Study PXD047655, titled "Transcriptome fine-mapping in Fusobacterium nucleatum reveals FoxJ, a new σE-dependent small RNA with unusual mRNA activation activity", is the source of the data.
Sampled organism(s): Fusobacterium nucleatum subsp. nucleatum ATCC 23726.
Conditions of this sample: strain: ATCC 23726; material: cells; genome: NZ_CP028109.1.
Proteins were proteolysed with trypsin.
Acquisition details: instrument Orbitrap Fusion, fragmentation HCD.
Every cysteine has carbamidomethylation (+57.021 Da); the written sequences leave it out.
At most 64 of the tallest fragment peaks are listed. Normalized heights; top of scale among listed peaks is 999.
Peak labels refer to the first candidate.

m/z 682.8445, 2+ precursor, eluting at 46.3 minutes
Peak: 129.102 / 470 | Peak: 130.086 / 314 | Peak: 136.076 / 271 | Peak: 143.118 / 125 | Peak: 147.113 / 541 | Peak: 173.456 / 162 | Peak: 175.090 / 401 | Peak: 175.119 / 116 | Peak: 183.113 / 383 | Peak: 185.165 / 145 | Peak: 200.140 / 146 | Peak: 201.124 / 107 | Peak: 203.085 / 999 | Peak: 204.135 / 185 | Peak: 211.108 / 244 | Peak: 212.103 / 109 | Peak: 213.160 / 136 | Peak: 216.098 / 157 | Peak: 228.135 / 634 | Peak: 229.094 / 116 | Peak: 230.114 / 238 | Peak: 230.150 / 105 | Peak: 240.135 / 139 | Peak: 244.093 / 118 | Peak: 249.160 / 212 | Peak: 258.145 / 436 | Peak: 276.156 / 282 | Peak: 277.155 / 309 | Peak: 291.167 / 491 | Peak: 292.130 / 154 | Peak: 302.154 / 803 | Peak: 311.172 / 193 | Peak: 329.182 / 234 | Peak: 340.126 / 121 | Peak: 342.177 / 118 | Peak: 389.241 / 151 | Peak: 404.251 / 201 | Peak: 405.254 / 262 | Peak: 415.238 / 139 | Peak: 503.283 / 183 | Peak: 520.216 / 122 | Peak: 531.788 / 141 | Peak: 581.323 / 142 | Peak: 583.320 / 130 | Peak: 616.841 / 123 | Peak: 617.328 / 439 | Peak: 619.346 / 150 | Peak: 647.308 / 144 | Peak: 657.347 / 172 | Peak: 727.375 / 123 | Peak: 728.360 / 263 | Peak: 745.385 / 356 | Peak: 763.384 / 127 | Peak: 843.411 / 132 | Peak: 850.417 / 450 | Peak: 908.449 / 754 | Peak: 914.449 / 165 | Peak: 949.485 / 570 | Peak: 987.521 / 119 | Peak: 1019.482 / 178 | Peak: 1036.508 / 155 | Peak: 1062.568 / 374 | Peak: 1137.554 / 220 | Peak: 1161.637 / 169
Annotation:
147.113	y1
276.156	y2
389.241	y3
503.283	y4
617.328	y5
745.385	y6
908.449	y7
1036.508	y8
1137.554	y9
228.135	b2
329.182	b3
129.102	y1-H2O
130.086	y1-NH3
258.145	y2-H2O
727.375	y6-H2O
728.360	y6-NH3
1019.482	y8-NH3
211.108	b2-NH3
311.172	b3-H2O
200.140	a2
342.177	int. NNI
520.216	int. YQNN
136.076	imm(Y)
Ranked matches:
  LNTQYQNNIEK (confident)
Modified residues: none | Precursor error: +0.9 ppm | Matched intensity: 42% | Bond coverage: 9 of 10 | From protein: RecF/RecN/SMC N-terminal domain protein (HMPREF0397_2082, D5RFU7) | Organism: Fusobacterium nucleatum | Stretches of unproven order: L1-N2